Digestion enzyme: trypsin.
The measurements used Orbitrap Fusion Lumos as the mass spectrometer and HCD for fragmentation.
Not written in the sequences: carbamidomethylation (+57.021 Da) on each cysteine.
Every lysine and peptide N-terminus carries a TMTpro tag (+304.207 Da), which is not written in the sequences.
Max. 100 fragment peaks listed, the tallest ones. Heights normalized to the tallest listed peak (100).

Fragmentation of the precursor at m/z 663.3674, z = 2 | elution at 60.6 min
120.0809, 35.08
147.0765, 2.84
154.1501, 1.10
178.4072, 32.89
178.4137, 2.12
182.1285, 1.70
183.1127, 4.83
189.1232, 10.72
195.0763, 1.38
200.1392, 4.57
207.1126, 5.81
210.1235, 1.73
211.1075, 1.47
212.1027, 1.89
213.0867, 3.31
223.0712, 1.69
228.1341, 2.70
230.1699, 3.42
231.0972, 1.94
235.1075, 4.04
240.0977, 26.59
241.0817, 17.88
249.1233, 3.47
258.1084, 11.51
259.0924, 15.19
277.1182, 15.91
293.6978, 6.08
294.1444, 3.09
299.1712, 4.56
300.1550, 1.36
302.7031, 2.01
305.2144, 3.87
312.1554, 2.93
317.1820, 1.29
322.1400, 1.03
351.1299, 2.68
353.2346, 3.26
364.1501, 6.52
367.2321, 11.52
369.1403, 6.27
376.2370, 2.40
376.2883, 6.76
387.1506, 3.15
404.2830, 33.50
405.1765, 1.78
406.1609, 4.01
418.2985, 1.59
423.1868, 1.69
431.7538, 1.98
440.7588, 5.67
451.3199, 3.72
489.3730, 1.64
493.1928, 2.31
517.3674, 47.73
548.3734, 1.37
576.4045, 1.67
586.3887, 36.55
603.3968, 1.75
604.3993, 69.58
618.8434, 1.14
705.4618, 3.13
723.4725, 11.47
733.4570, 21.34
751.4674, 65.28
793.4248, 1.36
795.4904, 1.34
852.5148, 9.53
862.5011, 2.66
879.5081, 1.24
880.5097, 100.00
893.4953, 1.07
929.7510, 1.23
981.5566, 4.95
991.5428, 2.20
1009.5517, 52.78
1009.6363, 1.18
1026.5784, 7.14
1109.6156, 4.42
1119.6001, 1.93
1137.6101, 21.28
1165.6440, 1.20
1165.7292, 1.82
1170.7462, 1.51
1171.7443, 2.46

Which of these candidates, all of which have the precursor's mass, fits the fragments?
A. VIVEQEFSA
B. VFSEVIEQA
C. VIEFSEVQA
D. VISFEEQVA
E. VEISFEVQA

Selected: D, VISFEEQVA. How many b and y ions match? 2 for A, 1 for B, 5 for C, 9 for D and 5 for E.

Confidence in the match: 99%
Interpreted peaks: 120.0809 immonium F, 189.1232 y2+, 200.1392 QV-CO internal, 207.1126 SF-CO internal, 228.1341 QV internal, 231.0972 EE-CO internal, 235.1075 SF internal, 240.0977 EQ-H2O internal, 241.0817 EE-H2O internal, 249.1233 FE-CO internal, 258.1084 EQ internal, 259.0924 EE internal, 277.1182 FE internal, 299.1712 y3-H2O+, 300.1550 y3-NH3+, 305.2144 cleaved tag, 317.1820 y3+, 364.1501 SFE internal, 369.1403 EEQ-H2O internal, 376.2883 a1+, 387.1506 EEQ internal, 404.2830 b1+, 406.1609 FEE internal, 489.3730 a2+, 493.1928 SFEE internal, 517.3674 b2+, 576.4045 a3+, 586.3887 b3-H2O+, 604.3993 b3+, 723.4725 a4+, 733.4570 b4-H2O+, 751.4674 b4+, 852.5148 a5+, 862.5011 b5-H2O+, 880.5097 b5+, 981.5566 a6+, 991.5428 b6-H2O+, 1009.5517 b6+, 1109.6156 a7+, 1119.6001 b7-H2O+, 1137.6101 b7+